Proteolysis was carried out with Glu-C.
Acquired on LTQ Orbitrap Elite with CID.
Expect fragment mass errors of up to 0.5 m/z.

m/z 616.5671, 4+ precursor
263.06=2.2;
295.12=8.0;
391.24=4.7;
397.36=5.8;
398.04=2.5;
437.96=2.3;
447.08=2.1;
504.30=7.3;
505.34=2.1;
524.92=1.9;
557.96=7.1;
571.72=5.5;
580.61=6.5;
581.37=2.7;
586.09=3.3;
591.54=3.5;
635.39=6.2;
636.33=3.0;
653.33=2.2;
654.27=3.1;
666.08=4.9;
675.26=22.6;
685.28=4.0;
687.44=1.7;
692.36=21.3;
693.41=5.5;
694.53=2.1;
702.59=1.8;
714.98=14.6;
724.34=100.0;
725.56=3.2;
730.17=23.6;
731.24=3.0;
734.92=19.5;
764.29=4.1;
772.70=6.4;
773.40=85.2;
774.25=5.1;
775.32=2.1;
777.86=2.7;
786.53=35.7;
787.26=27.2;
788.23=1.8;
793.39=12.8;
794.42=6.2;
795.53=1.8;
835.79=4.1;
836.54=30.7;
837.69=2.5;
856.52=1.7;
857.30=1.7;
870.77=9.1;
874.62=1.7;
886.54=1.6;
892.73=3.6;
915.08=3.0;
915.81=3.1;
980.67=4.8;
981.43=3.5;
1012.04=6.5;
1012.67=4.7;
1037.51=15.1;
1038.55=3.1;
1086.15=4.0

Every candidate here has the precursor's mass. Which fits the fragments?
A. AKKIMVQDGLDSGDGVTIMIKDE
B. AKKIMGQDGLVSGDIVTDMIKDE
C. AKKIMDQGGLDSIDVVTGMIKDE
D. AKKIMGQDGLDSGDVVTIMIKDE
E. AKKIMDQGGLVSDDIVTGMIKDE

Answer: E
Matches (b and y ions) = 12 for A, 13 for B, 22 for C, 11 for D and 24 for E.

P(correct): 99%
Ions assigned: 263.06 [y2]; 391.24 [y3]; 504.30 [y4]; 505.34 [y4 isotope]; 635.39 [y5]; 636.33 [y5 isotope]; 675.26 [y6-NH3]; 687.44 [b6]; 692.36 [y6]; 693.41 [y6 isotope]; 730.17 [b14++]; 786.53 [b15++]; 793.39 [y7]; 794.42 [y7 isotope]; 915.08 [b18++]; 980.67 [b19++]; 1012.04 [y19++]; 1037.51 [b20++]